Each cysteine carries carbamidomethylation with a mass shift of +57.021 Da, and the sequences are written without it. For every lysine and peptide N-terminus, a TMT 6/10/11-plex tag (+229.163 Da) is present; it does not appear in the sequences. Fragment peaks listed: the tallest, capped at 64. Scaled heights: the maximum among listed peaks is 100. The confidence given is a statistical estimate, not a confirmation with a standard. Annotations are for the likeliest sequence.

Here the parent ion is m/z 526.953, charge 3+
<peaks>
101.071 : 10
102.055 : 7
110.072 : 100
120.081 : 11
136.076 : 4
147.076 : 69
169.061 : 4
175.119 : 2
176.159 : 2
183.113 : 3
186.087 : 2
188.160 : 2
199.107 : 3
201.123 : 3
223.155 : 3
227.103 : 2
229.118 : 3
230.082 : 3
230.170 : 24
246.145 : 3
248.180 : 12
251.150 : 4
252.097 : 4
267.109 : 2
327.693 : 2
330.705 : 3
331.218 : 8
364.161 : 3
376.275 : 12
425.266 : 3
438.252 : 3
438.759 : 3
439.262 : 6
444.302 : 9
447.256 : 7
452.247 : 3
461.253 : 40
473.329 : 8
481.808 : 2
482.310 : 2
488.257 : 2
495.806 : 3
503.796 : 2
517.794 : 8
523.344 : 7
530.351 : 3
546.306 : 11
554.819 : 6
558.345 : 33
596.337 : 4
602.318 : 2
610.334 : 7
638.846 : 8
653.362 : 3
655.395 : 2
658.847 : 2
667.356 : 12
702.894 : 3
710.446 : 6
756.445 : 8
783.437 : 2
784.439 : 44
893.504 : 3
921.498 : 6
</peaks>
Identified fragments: y(1) (147.08), y(2) (246.15), b(1) (331.22), b(2) (444.30), b(3) (558.35), b(4) (655.40), b(5) (784.44), b(6) (921.50), b(6)(2+) (461.25), b(7)(2+) (517.79), b(8)(2+) (546.31), b(9)(2+) (610.33), b(10)(2+) (638.85), b(11)(2+) (667.36), y(2)-NH3 (229.12), b(6)-H2O(2+) (452.25), b(11)-NH3(2+) (658.85), a(3) (530.35), a(5) (756.45), a(6) (893.50), int(GQ) (186.09), int(PE-CO) (199.11), int(HL-CO) (223.16), int(PE) (227.10), int(HL) (251.15), int(EH) (267.11), int(PEH) (364.16), immonium Q (101.07), immonium E (102.06), immonium H (110.07), intact tag (230.17)
Putative peptide: TLNPEHLGQGGVQ
Chance of being right: 0.99
Modifications: only the fixed ones
Matched intensity: 75%
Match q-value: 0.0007
Protein match: Complement C3 (C3, Q2UVX4)
Protein's organism: Bos taurus
Observed mass: 1577.837 Da
Order not fixed by the main ion series: none

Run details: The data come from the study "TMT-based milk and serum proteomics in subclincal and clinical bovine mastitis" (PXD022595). Species sampled: Bos taurus. Naturally occurring bovine mastitis was studied by quantifying milk and serum proteome changes in healthy cows, cows with subclinical mastitis and cows with clinical mastitis. Samples from individual cows were TMT sixplex labelled together with a pooled internal standard and analysed by shotgun LC-MS/MS; these runs are the serum sets. Sample conditions: material: serum. Enzyme used for proteolysis: trypsin. Spectra from Q Exactive.